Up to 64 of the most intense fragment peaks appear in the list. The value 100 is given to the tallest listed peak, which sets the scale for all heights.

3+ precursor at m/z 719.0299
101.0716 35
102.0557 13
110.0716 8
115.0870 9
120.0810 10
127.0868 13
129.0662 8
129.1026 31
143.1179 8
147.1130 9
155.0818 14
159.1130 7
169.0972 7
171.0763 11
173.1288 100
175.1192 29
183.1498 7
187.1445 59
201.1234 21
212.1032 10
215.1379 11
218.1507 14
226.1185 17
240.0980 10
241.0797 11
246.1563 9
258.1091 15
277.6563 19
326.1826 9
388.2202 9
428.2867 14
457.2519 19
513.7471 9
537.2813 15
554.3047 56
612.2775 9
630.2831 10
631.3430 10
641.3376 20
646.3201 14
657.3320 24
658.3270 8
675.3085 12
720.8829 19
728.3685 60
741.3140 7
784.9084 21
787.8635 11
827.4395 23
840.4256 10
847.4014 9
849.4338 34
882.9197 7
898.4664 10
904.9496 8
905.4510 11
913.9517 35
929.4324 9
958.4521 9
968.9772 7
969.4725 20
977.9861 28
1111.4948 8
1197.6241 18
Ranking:
- TVKEEQSRLEQGLSEHQ[Deamidated]R [0.25]
- TVKEEQSRLEQ[Deamidated]GLSEHQR [0.20]
- TVKEEQ[Deamidated]SRLEQGLSEHQR [0.10]
- another sequence or form [0.45]
The peaks do not settle the modification site.
Identified fragments for the leading candidate:
101.0716 35 Imm-Q
102.0557 13 Imm-E
110.0716 8 Imm-H
115.0870 9 unassigned
120.0810 10 unassigned
127.0868 13 unassigned
129.0662 8 unassigned
129.1026 31 unassigned
143.1179 8 unassigned
147.1130 9 unassigned
155.0818 14 unassigned
159.1130 7 unassigned
169.0972 7 unassigned
171.0763 11 unassigned
173.1288 100 a2+
175.1192 29 y1+
183.1498 7 unassigned
187.1445 59 unassigned
201.1234 21 b2+
212.1032 10 unassigned
215.1379 11 unassigned
218.1507 14 unassigned
226.1185 17 unassigned
240.0980 10 unassigned
241.0797 11 unassigned
246.1563 9 unassigned
258.1091 15 unassigned
277.6563 19 unassigned
326.1826 9 unassigned
388.2202 9 unassigned
428.2867 14 unassigned
457.2519 19 unassigned
513.7471 9 unassigned
537.2813 15 unassigned
554.3047 56 unassigned
612.2775 9 unassigned
630.2831 10 unassigned
631.3430 10 unassigned
641.3376 20 unassigned
646.3201 14 unassigned
657.3320 24 unassigned
658.3270 8 unassigned
675.3085 12 unassigned
720.8829 19 unassigned
728.3685 60 unassigned
741.3140 7 unassigned
784.9084 21 b14-NH3++
787.8635 11 unassigned
827.4395 23 unassigned
840.4256 10 unassigned
847.4014 9 unassigned
849.4338 34 b15-NH3++
882.9197 7 unassigned
898.4664 10 unassigned
904.9496 8 unassigned
905.4510 11 unassigned
913.9517 35 y15++
929.4324 9 unassigned
958.4521 9 unassigned
968.9772 7 y16-H2O++
969.4725 20 y16-NH3++
977.9861 28 y16++
1111.4948 8 unassigned
1197.6241 18 unassigned

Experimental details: The sample was obtained from Homo sapiens. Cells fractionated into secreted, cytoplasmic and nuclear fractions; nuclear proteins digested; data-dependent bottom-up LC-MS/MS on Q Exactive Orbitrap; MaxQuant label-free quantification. Experimental condition: material: primary fibroblasts; treatment: untreated control; extract: nuclear protein fraction; method: LC-MS/MS Q Exactive, data-dependent, label-free. Fragmentation was carried out by HCD.